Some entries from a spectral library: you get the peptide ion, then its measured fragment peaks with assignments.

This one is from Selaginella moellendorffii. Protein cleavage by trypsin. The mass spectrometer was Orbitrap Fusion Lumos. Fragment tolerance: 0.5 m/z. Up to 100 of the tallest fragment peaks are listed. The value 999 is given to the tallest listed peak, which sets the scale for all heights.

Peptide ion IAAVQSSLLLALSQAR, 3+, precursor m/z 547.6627
(229.23 89);(239.50 76)
(246.39 155) (y(2));(374.44 144) (y(3))
(377.49 80);(442.98 172)
(446.57 218);(448.49 80)
(455.09 138);(461.33 624) (y(4))
(462.53 82);(466.09 97)
(471.44 70);(472.38 151)
(483.91 126);(487.51 84)
(488.64 68);(490.40 67)
(491.01 143);(492.77 71) (y(9)++)
(493.94 102);(494.76 70)
(498.82 450) (b(10)++);(499.44 216)
(500.32 70);(502.72 94)
(503.70 115);(512.22 127)
(513.46 81);(514.64 156)
(518.46 156);(520.61 183)
(523.15 89);(523.96 119)
(526.16 124);(528.49 91)
(529.37 758);(530.33 708)
(531.31 158);(532.80 192)
(533.66 450);(534.59 875) (b(11)++)
(535.86 523);(537.86 562)
(538.92 999);(539.71 308)
(541.20 81);(542.30 113)
(574.49 228) (y(5));(575.68 227)
(589.31 87);(590.25 83)
(591.18 689) (b(12)++);(591.82 167)
(607.76 83);(608.79 80)
(624.34 82);(625.76 151)
(626.99 217);(627.65 118)
(629.04 184);(630.80 179)
(634.59 411) (b(13)++);(643.07 113)
(644.37 98);(645.52 303) (y(6))
(646.73 96);(651.06 86)
(669.27 95);(671.85 74)
(676.88 156);(679.63 107)
(689.76 87);(690.62 124)
(692.90 148);(698.94 245)
(711.50 83);(712.42 80)
(715.31 124);(720.69 162)
(722.57 131);(729.25 127) (y(14)++)
(730.97 102);(733.97 126) (b(15)++)
(735.83 76);(742.80 90)
(753.39 69);(756.86 117)
(758.74 119) (y(7));(795.58 79)
(821.15 98);(847.57 81)
(860.80 67);(861.67 69)
(883.90 324);(884.80 141)
(921.45 128);(996.70 77) (b(10))
(1067.89 137) (b(11));(1069.09 85)
Certainty: almost certain

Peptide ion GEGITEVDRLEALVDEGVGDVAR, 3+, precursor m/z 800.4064
(442.29 158);(460.47 202) (y(4))
(517.43 679) (y(5));(518.38 144) (y(5) iso1)
(600.85 131);(616.47 141) (y(6))
(628.23 116);(636.10 350) (b(12)++)
(640.94 149);(649.44 137)
(673.58 490) (y(7));(678.67 110)
(683.61 245);(685.65 179)
(690.35 152);(692.67 946) (b(13)++)
(693.85 241);(694.70 129)
(697.14 310);(698.34 225)
(704.63 240);(719.29 153)
(720.55 148);(728.71 530)
(734.70 190);(739.88 173)
(742.16 763) (b(14)++);(743.48 492)
(744.69 110);(746.76 424)
(747.68 156);(751.55 171)
(752.56 114);(761.58 118)
(768.30 245);(769.47 176)
(771.03 181);(772.16 237)
(774.50 111);(775.41 115)
(776.35 205);(777.80 252)
(778.52 226);(779.31 180)
(780.43 178);(781.45 213)
(782.35 811);(783.18 310)
(784.50 190);(786.24 311)
(786.94 124);(787.92 341)
(789.01 305);(790.07 178)
(791.29 321);(792.13 226)
(815.67 113);(828.80 116)
(832.59 132);(843.54 126)
(864.26 627) (b(16)++);(891.94 160)
(892.66 359) (b(17)++);(893.55 109)
(896.72 160);(900.88 117)
(906.76 652);(907.77 261)
(917.63 999) (y(9));(918.73 275) (y(9) iso1)
(919.80 121);(928.03 123)
(928.76 124);(930.59 140)
(931.47 191);(933.48 249)
(942.31 845) (b(18)++);(943.17 194)
(945.77 158);(962.46 109)
(970.74 752) (b(19)++);(971.96 223)
(986.27 111);(1005.82 145)
(1015.87 136);(1016.77 371) (y(10))
(1017.79 178) (y(10) iso1);(1022.28 301) (y(19)++)
(1023.92 110);(1028.37 161) (b(20)++)
(1046.69 117);(1070.12 136)
(1077.54 246);(1078.18 152)
(1098.12 210);(1113.43 450) (b(22)++)
(1141.21 146);(1142.89 188)
(1203.88 139);(1204.97 135)
Certainty: almost certain